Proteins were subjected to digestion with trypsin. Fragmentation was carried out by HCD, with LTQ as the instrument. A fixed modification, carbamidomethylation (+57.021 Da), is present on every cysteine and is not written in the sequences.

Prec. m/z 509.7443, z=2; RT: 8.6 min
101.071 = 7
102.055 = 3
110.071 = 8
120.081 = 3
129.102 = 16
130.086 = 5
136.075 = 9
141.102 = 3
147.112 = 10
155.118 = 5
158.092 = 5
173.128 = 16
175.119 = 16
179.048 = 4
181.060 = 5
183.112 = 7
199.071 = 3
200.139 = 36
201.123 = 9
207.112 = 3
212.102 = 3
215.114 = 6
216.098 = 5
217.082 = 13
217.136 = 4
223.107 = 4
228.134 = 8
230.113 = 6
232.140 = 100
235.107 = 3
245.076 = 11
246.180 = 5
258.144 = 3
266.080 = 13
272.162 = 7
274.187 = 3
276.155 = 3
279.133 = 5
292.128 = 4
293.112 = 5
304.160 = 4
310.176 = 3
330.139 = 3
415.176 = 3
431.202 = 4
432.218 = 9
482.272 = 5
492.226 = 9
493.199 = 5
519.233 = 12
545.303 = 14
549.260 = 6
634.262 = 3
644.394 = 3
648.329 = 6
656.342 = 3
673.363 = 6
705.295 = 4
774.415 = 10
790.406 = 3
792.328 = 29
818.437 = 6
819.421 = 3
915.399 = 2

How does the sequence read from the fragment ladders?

Precursor neutral mass is 1017.474 Da (m/z 509.7443, charge state 2+).

Starting from water plus a proton (19.018), the y series reads from the C-terminus:
y1 175.119: +156.101 = R
y2 304.160: +129.041 = E
y3 432.218: +128.058 = Q
y4 545.303: +113.085 = L/I
y5 673.363: +128.060 = Q
y6 774.415: +101.052 = T
Interval from the last y ion to the full peptide (MH+): 244.07 = a gap that fits D + E (order open)

Together the steps give [244.07]TQLQER, with each open stretch written as its mass. Mass does not tell L from I, so L stands for either.

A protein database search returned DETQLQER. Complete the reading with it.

Gap 244.07 -> DE (244.070)
Total: 1017.473 Da calculated, 1017.474 Da from the precursor.

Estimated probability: 0.99
What each peak is:
* 101.071 = imm(Q)
* 102.055 = imm(E)
* 158.092 = y(1)-NH3+
* 175.119 = y(1)+
* 217.082 = a(2)+
* 245.076 = b(2)+
* 304.160 = y(2)+
* 432.218 = y(3)+
* 545.303 = y(4)+
* 656.342 = y(5)-NH3+
* 673.363 = y(5)+
* 774.415 = y(6)+